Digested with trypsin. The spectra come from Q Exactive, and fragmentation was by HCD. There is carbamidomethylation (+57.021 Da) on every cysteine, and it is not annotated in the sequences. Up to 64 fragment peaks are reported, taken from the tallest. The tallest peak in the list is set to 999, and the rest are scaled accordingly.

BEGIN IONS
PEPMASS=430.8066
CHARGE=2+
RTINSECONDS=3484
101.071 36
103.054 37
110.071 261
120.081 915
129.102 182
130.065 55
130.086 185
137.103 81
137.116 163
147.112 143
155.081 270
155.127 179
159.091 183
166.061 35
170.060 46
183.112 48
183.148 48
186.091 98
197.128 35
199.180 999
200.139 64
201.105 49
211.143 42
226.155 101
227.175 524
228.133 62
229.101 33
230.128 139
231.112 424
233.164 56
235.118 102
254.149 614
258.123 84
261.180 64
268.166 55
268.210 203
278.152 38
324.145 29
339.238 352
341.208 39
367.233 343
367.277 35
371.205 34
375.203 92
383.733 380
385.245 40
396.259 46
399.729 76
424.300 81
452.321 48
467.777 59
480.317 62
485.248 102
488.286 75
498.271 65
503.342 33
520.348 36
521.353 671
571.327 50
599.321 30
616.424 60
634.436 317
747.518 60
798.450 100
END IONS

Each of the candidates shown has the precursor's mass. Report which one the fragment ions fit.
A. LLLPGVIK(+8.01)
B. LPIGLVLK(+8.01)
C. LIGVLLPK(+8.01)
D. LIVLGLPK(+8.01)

(A)
b and y ions that find a matching peak: 9 for A, 5 for B, 4 for C and 4 for D.

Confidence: 0.99
Marked peaks:
155.127  y1
268.210  y2
367.277  y3
424.300  y4
521.353  y5
261.180  y5 2+
634.436  y6
747.518  y7
227.175  b2
137.116  y1-H2O
199.180  a2
254.149  PGV internal
268.166  LPG internal
367.233  LPGV internal